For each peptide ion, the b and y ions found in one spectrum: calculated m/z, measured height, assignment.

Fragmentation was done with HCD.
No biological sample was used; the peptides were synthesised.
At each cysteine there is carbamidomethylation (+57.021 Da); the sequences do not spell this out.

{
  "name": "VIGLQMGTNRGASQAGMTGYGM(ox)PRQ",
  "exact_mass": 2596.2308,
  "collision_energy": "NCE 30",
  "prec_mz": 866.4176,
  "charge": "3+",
  "data": [[1193.047, 100, "y23++"], [270.181, 63, "b3"], [1043.964, 54, "y20++"], [1107.994, 48, "y21++"], [978.444, 45, "y19++"], [213.160, 32, "b2"], [824.372, 25, "y7"], [147.076, 24, "y1"], [400.230, 20, "y3"], [925.420, 20, "y8"], [1184.519, 19, "y11"], [1113.482, 17, "y10"], [604.287, 14, "y5"], [899.410, 9, "y17++"], [1056.460, 9, "y9"], [1164.536, 7, "y22++"], [767.350, 6, "y6"], [383.265, 6, "b4"], [1198.636, 5, "b12"], [511.324, 5, "b5"]]
}

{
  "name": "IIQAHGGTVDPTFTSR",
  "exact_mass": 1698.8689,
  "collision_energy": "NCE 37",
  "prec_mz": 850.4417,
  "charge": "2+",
  "data": [[708.367, 100, "y6"], [1137.553, 27, "y11"], [355.234, 13, "b3"], [637.810, 9, "y12++"], [1080.532, 8, "y10"], [1274.612, 7, "y12"], [175.119, 6, "y1"], [227.175, 5, "b2"], [823.394, 4, "y7"], [1345.650, 4, "y13"], [426.271, 4, "b4"], [992.516, 3, "b10"], [1023.511, 3, "y9"], [363.199, 3, "y3"], [563.330, 3, "b5"], [922.463, 3, "y8"], [262.151, 2, "y2"], [510.267, 2, "y4"], [673.328, 2, "y13++"], [1473.708, 1, "y14"], [611.315, 1, "y5"], [778.421, 1, "b8"], [620.352, 1, "b6"], [737.358, 1, "y14++"], [677.373, 1, "b7"], [793.900, 1, "y15++"]]
}

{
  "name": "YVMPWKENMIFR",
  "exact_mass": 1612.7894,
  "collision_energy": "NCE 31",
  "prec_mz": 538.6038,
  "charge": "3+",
  "data": [[610.816, 100, "y9++"], [676.336, 59, "y10++"], [263.139, 45, "b2"], [937.492, 26, "y7"], [809.397, 22, "y6"], [562.289, 20, "y8++"], [1123.572, 11, "y8"], [680.355, 10, "y5"], [469.250, 8, "y7++"], [435.271, 7, "y3"], [322.187, 6, "y2"], [175.119, 4, "y1"], [566.312, 4, "y4"], [1220.625, 4, "y9"], [725.870, 3, "y11++"], [394.180, 2, "b3"], [1048.492, 1, "b8"], [283.660, 1, "y4++"]]
}

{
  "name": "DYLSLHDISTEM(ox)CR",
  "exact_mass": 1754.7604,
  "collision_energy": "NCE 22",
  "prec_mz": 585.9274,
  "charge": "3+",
  "data": [[739.342, 100, "y12++"], [682.800, 52, "y11++"], [279.098, 27, "b2"], [799.307, 14, "y6"], [712.275, 10, "y5"], [611.228, 8, "y4"], [482.185, 7, "y3"], [582.742, 7, "y9++"], [392.182, 7, "b3"], [639.284, 6, "y10++"], [356.641, 6, "y5++"], [400.157, 6, "y6++"], [957.468, 5, "b8"], [844.384, 5, "b7"], [1044.500, 3, "b9"], [522.753, 3, "b9++"], [1027.418, 2, "y8"], [479.214, 2, "b4"], [335.150, 2, "y2"], [422.695, 2, "b7++"], [912.391, 1, "y7"], [306.117, 1, "y4++"], [241.596, 1, "y3++"], [820.874, 1, "y13++"], [729.357, 1, "b6"], [175.119, 1, "y1"], [637.799, 1, "b11++"]]
}

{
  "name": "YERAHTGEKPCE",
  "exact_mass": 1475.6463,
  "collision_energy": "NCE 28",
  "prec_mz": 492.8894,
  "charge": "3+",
  "data": [[657.299, 100, "y11++"], [657.310, 100, "b5"], [329.159, 98, "b5++"], [405.144, 75, "y3"], [719.303, 74, "y6"], [820.351, 45, "y7"], [379.683, 43, "b6++"], [148.060, 23, "y1"], [592.777, 23, "y10++"], [410.679, 22, "y7++"], [533.239, 18, "y4"], [662.281, 18, "y5"], [472.715, 17, "b8++"], [536.762, 16, "b9++"], [308.091, 15, "y2"], [520.251, 14, "b4"], [408.193, 13, "b7++"], [944.422, 10, "b8"], [449.214, 9, "b3"], [665.304, 8, "b11++"], [293.113, 6, "b2"], [479.208, 5, "y8++"], [360.155, 3, "y6++"]]
}

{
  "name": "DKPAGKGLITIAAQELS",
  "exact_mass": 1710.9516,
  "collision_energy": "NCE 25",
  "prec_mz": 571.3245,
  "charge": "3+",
  "data": [[747.420, 100, "b15++"], [682.898, 31, "b14++"], [219.134, 17, "y2"], [106.050, 15, "y1"], [618.869, 14, "b13++"], [583.351, 13, "b12++"], [803.962, 8, "b16++"], [244.129, 6, "b2"], [491.290, 4, "b10++"], [547.832, 3, "b11++"], [299.171, 3, "b6++"], [880.525, 2, "b9"], [440.766, 2, "b9++"]]
}

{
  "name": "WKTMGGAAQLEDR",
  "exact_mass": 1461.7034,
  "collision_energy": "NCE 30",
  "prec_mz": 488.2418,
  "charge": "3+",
  "data": [[532.273, 100, "y4"], [419.188, 56, "y3"], [660.331, 43, "y5"], [732.350, 33, "b7"], [175.119, 32, "y1"], [290.146, 28, "y2"], [661.313, 20, "b6"], [731.368, 17, "y6"], [803.387, 13, "b8"], [366.679, 7, "b7++"], [931.445, 7, "b9"], [402.197, 6, "b8++"], [916.448, 5, "y9"], [266.640, 3, "y4++"], [638.819, 3, "y12++"], [158.094, 3, "b2++"], [802.405, 2, "y7"], [315.182, 2, "b2"], [330.669, 2, "y5++"]]
}

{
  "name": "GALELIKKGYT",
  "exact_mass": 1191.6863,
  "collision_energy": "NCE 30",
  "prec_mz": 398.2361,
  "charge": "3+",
  "data": [[532.821, 100, "y9++"], [476.279, 67, "y8++"], [596.340, 61, "y5"], [411.758, 60, "y7++"], [129.066, 48, "b2"], [822.508, 46, "y7"], [709.424, 45, "y6"], [468.245, 42, "y4"], [120.066, 27, "y1"], [951.551, 11, "y8"], [355.216, 9, "y6++"], [568.340, 6, "y10++"], [283.129, 5, "y2"], [242.150, 3, "b3"], [371.193, 2, "b4"], [298.674, 2, "y5++"], [340.150, 1, "y3"]]
}

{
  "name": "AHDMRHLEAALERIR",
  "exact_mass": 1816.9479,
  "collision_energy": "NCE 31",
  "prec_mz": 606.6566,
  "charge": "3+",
  "data": [[414.756, 100, "y7++"], [209.103, 84, "b2"], [175.119, 56, "y1"], [222.656, 46, "y3++"], [495.732, 43, "b8++"], [604.349, 42, "y10++"], [805.433, 37, "y13++"], [531.251, 36, "b9++"], [747.920, 35, "y12++"], [324.130, 33, "b3"], [566.769, 29, "b10++"], [765.883, 27, "b13++"], [990.457, 19, "b8"], [431.211, 16, "b7++"], [374.669, 13, "b6++"], [822.425, 13, "b14++"], [611.272, 12, "b5"], [828.505, 12, "y7"], [686.431, 12, "y5"], [288.203, 11, "y2"], [535.819, 11, "y9++"], [573.347, 11, "y4"], [444.304, 7, "y3"], [343.719, 7, "y5++"], [682.399, 6, "y11++"], [379.238, 5, "y6++"], [957.548, 5, "y8"], [623.311, 5, "b11++"], [479.277, 5, "y8++"], [1374.658, 5, "b12"], [287.177, 3, "y4++"], [687.833, 3, "b12++"], [861.415, 2, "b7"], [1132.532, 2, "b10"], [455.171, 2, "b4"]]
}

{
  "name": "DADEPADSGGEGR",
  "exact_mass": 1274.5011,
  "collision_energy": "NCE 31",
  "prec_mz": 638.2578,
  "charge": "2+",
  "data": [[845.375, 100, "y9"], [423.191, 55, "y9++"], [302.098, 34, "b3"], [187.071, 20, "b2"], [748.322, 12, "y8"], [431.141, 12, "b4"], [677.285, 11, "y7"], [562.258, 11, "y6"], [974.417, 9, "y10"], [475.226, 8, "y5"], [1089.444, 5, "y11"], [175.119, 4, "y1"], [232.140, 4, "y2"]]
}

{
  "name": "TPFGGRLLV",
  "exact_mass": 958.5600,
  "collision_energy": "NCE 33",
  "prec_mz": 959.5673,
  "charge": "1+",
  "data": [[616.320, 100, "b6"], [858.520, 63, "y8"], [842.488, 43, "b8"], [199.108, 21, "b2"], [761.467, 21, "y7"], [614.398, 19, "y6"], [729.404, 18, "b7"], [346.176, 14, "b3"], [460.219, 10, "b5"], [403.198, 9, "b4"]]
}